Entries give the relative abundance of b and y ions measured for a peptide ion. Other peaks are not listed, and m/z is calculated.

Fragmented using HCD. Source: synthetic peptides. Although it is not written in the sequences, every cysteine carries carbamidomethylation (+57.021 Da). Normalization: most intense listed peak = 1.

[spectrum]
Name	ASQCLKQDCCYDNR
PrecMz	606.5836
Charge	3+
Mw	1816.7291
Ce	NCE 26
* 159.076 <0.150> b2+
* 175.119 <0.020> y1+
* 284.130 <0.020> y4++
* 287.135 <0.040> b3+
* 289.162 <0.180> y2+
* 364.145 <0.050> y5++
* 404.189 <0.170> y3+
* 444.160 <0.090> y6++
* 447.166 <0.060> b4+
* 466.219 <0.060> b8++
* 501.674 <0.020> y7++
* 546.234 <0.060> b9++
* 560.250 <0.050> b5+
* 565.703 <0.040> y8++
* 567.252 <0.300> y4+
* 626.249 <0.020> b10++
* 629.751 <0.400> y9++
* 686.293 <0.370> y10++
* 688.345 <0.020> b6+
* 727.283 <0.270> y5+
* 766.308 <1.000> y11++
* 816.403 <0.030> b7+
* 822.316 <0.210> b13++
* 830.337 <0.290> y12++
* 873.853 <0.130> y13++
* 887.313 <0.110> y6+
* 931.430 <0.040> b8+
* 1002.340 <0.080> y7+
* 1091.461 <0.020> b9+
* 1130.399 <0.050> y8+

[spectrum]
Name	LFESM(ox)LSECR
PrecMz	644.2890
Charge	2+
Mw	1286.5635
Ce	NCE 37
* 175.119 <0.471> y1+
* 261.160 <0.721> b2+
* 335.150 <0.618> y2+
* 390.202 <0.088> b3+
* 464.192 <0.279> y3+
* 477.234 <0.074> b4+
* 551.224 <1.000> y4+
* 664.308 <0.897> y5+
* 811.344 <0.132> y6+
* 898.376 <0.471> y7+
* 1027.418 <0.412> y8+
* 1174.487 <0.088> y9+

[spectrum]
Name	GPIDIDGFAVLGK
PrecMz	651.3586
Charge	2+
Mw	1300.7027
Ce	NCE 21
* 147.113 <0.030> y1+
* 155.081 <0.360> b2+
* 204.134 <0.340> y2+
* 268.166 <0.390> b3+
* 317.218 <0.340> y3+
* 383.193 <0.440> b4+
* 416.287 <0.100> y4+
* 487.324 <0.110> y5+
* 496.277 <0.520> b5+
* 574.322 <0.080> y11++
* 611.304 <0.240> b6+
* 622.848 <0.160> y12++
* 634.392 <0.070> y6+
* 668.325 <0.030> b7+
* 691.414 <0.370> y7+
* 806.441 <1.000> y8+
* 815.393 <0.050> b8+
* 886.430 <0.070> b9+
* 919.525 <0.420> y9+
* 985.499 <0.170> b10+
* 1034.552 <0.960> y10+
* 1098.583 <0.170> b11+
* 1147.636 <0.230> y11+
* 1155.604 <0.030> b12+

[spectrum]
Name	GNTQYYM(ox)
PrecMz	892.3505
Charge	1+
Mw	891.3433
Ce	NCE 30
* 166.053 <0.760> y1+
* 172.072 <0.220> b2+
* 273.119 <0.340> b3+
* 329.117 <1.000> y2+
* 401.178 <0.150> b4+
* 492.180 <0.390> y3+
* 564.241 <0.260> b5+
* 727.305 <0.100> b6+

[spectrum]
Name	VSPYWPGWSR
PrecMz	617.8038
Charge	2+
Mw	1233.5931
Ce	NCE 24
* 187.108 <0.050> b2+
* 394.696 <0.020> y6++
* 505.252 <0.010> y4+
* 524.754 <1.000> y8++
* 568.270 <0.100> y9++
* 602.305 <0.340> y5+
* 633.303 <0.060> b5+
* 788.384 <0.170> y6+
* 951.447 <0.050> y7+
* 1048.500 <0.120> y8+

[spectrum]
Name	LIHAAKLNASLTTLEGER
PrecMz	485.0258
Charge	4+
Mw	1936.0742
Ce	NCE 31
* 175.119 <0.250> y1+
* 227.175 <0.060> b2+
* 302.158 <0.060> y5++
* 304.162 <0.040> y2+
* 361.183 <0.640> y3+
* 364.234 <0.110> b3+
* 435.271 <0.050> b4+
* 466.787 <0.010> b9++
* 490.226 <1.000> y4+
* 503.264 <0.060> y9++
* 506.309 <0.080> b5+
* 510.303 <0.110> b10++
* 566.846 <0.090> b11++
* 603.310 <0.280> y5+
* 617.369 <0.060> b12++
* 634.404 <0.020> b6+
* 667.893 <0.050> b13++
* 704.357 <0.100> y6+
* 747.488 <0.020> b7+
* 805.405 <0.020> y7+
* 861.531 <0.020> b8+
* 1019.600 <0.040> b10+
* 1132.684 <0.020> b11+

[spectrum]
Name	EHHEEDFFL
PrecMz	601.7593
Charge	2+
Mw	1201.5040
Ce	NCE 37
* 132.102 <0.420> y1+
* 267.109 <0.510> b2+
* 279.170 <0.330> y2+
* 389.144 <0.190> b6++
* 404.168 <0.470> b3+
* 533.210 <0.150> b4+
* 662.253 <0.190> b5+
* 777.280 <1.000> b6+
* 924.348 <0.360> b7+